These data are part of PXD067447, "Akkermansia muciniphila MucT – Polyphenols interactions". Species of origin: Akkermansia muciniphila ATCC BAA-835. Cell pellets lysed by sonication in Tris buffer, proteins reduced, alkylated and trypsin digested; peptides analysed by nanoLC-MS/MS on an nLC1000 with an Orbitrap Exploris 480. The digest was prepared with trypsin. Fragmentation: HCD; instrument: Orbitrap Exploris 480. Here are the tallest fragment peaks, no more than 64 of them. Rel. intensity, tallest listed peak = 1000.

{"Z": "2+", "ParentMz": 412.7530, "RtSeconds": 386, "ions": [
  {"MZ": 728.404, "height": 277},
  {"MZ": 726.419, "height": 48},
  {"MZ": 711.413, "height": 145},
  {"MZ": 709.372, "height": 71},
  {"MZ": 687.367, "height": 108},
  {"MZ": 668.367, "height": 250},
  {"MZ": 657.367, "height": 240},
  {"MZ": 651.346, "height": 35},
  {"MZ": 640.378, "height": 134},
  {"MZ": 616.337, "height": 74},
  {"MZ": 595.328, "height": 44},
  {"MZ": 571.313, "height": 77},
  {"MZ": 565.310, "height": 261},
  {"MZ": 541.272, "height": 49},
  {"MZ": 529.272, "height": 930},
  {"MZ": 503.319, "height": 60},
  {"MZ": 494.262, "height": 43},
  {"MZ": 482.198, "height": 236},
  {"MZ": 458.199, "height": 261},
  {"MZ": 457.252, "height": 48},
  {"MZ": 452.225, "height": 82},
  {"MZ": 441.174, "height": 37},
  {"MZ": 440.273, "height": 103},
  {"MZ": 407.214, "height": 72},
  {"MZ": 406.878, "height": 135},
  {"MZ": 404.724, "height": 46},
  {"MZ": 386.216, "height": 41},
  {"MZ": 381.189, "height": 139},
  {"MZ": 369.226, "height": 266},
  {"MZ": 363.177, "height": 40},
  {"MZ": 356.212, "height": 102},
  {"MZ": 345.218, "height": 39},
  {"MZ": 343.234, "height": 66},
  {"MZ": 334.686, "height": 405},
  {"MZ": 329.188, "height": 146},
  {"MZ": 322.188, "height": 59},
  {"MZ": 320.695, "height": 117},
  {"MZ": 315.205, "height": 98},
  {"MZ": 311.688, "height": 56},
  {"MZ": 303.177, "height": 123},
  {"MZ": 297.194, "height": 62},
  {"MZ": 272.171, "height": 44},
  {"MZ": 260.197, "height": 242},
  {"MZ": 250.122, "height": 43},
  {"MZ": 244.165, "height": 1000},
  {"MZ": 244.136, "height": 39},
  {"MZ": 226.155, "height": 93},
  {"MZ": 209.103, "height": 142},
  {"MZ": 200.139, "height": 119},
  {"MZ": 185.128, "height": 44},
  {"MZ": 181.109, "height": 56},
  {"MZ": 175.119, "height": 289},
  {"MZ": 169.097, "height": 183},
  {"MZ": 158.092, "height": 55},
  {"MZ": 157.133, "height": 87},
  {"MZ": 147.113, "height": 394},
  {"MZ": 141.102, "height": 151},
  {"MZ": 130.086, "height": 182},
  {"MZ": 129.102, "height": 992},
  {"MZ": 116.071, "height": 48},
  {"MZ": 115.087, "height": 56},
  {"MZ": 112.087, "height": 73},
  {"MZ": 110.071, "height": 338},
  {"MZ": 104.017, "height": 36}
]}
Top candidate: IAHKDIK
Match confidence: high
Also possible: none
Modified residues: none
Monoisotopic mass: 823.4916 Da
Precursor error: -0.2 ppm
Matched intensity: 33%
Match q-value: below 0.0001
Source protein: Glutamine amidotransferase class-II (Amuc_0458, B2UNI4)
Location: 421-427
Species: Akkermansia muciniphila
Measured neutral mass: 823.491 Da
Matched peaks: 110.07 (Imm-H), 129.10 (y1-H2O), 130.09 (y1-NH3), 147.11 (y1), 157.13 (a2), 185.13 (b2), 260.20 (y2), 311.69 (y5-H2O++), 320.70 (y5++), 322.19 (b3), 356.21 (y6++), 381.19 (HKD internal), 452.23 (AHKD internal), 503.32 (y4), 565.31 (b5), 640.38 (y5), 711.41 (y6)